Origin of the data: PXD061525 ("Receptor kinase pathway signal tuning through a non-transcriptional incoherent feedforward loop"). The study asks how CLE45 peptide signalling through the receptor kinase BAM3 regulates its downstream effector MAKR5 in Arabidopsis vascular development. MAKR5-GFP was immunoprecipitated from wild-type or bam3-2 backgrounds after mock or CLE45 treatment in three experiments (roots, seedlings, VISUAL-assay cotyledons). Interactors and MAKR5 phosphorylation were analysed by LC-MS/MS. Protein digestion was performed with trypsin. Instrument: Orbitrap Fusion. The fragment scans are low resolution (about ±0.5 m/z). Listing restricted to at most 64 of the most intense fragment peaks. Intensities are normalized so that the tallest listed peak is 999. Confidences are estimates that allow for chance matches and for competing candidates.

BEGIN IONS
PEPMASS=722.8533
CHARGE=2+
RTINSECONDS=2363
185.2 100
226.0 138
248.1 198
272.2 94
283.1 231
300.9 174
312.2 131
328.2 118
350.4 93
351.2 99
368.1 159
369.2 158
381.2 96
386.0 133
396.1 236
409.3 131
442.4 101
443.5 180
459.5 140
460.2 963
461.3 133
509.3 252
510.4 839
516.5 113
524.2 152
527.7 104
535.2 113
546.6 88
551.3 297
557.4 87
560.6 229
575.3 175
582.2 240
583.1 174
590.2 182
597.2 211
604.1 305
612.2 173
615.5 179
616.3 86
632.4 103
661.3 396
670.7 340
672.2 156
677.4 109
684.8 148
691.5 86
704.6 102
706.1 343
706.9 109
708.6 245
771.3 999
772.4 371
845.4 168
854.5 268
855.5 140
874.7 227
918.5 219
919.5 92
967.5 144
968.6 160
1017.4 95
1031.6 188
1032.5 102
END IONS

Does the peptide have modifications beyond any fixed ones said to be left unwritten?
Yes: oxidation on M6.

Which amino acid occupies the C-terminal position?
Lysine, i.e. K.

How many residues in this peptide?
13 residues long.

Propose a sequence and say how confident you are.
ENGLLM[Oxidation]PVDPDTK (prob. 99%)

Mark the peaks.
b2-H2O 226.0; y2 248.1; b3-H2O 283.1; b4-H2O 396.1; y4 460.2; y4 iso1 461.3; b5-H2O 509.3; y5 575.3; y7 771.3; y7 iso1 772.4; y8 918.5; y8 iso1 919.5; b9-H2O 967.5; y9 1031.6; y9 iso1 1032.5